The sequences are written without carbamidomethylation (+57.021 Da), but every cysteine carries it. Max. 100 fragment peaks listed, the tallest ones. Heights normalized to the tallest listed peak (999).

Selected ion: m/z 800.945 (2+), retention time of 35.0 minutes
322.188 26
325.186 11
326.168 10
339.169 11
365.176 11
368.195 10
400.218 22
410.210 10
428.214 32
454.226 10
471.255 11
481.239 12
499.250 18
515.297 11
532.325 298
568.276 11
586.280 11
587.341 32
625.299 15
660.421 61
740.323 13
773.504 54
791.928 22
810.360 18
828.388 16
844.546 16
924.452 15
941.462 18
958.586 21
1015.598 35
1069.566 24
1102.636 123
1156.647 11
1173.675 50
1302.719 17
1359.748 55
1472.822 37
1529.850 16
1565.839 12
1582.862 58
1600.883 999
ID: AGLGEASGNALKPIFR
Match confidence: secure
Mods: none; Matched intensity: 92%; Cleavages seen: 13 of 15; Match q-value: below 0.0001; Protein's organism: Caulobacter vibrioides
Annotated peaks: 322.19 -> y2+; 400.22 -> a5+; 410.21 -> b5-H2O+; 428.21 -> b5+; 471.26 -> a6+; 481.24 -> b6-H2O+; 499.25 -> b6+; 515.30 -> y4-NH3+; 532.33 -> y4+; 568.28 -> b7-H2O+; 586.28 -> b7+; 587.34 -> y11++; 625.30 -> b8-H2O+; 660.42 -> y5+; 740.32 -> b9-NH3+; 773.50 -> y6+; 828.39 -> b10+; 844.55 -> y7+; 924.45 -> b11-NH3+; 941.46 -> b11+; 958.59 -> y8+; 1015.60 -> y9+; 1069.57 -> b12+; 1102.64 -> y10+; 1156.65 -> y11-NH3+; 1173.68 -> y11+; 1302.72 -> y12+; 1359.75 -> y13+; 1472.82 -> y14+; 1529.85 -> y15+; 1600.88 -> parent+

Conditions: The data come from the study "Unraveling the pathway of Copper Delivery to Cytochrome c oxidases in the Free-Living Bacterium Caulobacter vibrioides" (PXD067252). Organism of origin: Caulobacter vibrioides NA1000. Sample conditions: strain: NA1000; material: whole cells. Proteins were cut into peptides with trypsin. Tandem mass spectra were obtained on timsTOF Pro.